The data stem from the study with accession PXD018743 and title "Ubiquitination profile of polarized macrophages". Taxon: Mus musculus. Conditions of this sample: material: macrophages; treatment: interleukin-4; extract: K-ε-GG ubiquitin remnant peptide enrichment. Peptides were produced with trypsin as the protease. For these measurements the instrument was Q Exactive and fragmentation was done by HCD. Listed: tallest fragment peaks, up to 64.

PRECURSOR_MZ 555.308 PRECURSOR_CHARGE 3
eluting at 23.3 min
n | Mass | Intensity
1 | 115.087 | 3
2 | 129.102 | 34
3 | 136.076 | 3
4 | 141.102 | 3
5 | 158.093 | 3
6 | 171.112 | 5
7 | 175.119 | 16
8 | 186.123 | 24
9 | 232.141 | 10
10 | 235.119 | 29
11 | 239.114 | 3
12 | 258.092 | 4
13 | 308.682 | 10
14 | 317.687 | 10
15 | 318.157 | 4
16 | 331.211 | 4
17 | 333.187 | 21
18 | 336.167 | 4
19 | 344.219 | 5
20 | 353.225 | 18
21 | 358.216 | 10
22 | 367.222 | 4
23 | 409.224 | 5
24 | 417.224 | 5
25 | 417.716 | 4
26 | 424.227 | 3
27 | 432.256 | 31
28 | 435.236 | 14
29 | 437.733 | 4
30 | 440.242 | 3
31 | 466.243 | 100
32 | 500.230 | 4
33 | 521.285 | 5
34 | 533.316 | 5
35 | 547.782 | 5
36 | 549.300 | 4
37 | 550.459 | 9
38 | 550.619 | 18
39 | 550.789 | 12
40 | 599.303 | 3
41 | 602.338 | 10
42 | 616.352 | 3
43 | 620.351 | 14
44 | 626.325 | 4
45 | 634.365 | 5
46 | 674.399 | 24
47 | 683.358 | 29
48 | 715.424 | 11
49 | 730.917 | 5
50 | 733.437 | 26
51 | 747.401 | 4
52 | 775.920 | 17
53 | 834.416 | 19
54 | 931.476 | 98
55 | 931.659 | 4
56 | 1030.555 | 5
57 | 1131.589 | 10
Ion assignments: b3-H2O^2 at 141.102, y1-NH3 at 158.093, b2 at 171.112, y1 at 175.119, internal GK at 186.123, y2 at 232.141, internal PH at 235.119, internal HT at 239.114, internal PC(+57.02) at 258.092, b6-H2O^2 at 308.682, b6^2 at 317.687, internal PHT-H2O at 318.157, y3 at 333.187, internal PHT at 336.167, b7-H2O^2 at 358.216, b7^2 at 367.222, y6^2 at 417.716, y4 at 432.256, internal PHTV at 435.236, y7^2 at 466.243, internal PC(+57.02)K(+114.04) at 500.230, b5 at 533.316, precursor-H2O^3 at 549.300, b6-H2O at 616.352, y10-NH3^2 at 626.325, b6 at 634.365, y5 at 674.399, y11^2 at 683.358, b7-H2O at 715.424, b7 at 733.437, y12^2 at 747.401, y13^2 at 775.920, y6 at 834.416, y7 at 931.476, y8 at 1030.555, y9 at 1131.589
Candidate peptides:
#1 IGKPHTVPC(+57.02)K(+114.04)VTGR (0.99)
PTMs: carbamidomethylation on C9 and a diglycine remnant of ubiquitin on K10; Monoisotopic mass: 1662.8988 Da; Intensity explained: 77%; Cleavages seen: 12 of 13; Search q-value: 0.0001; Protein's organism: Mus musculus; Observed mass: 1662.902 Da; Order taken from the database: P4-H5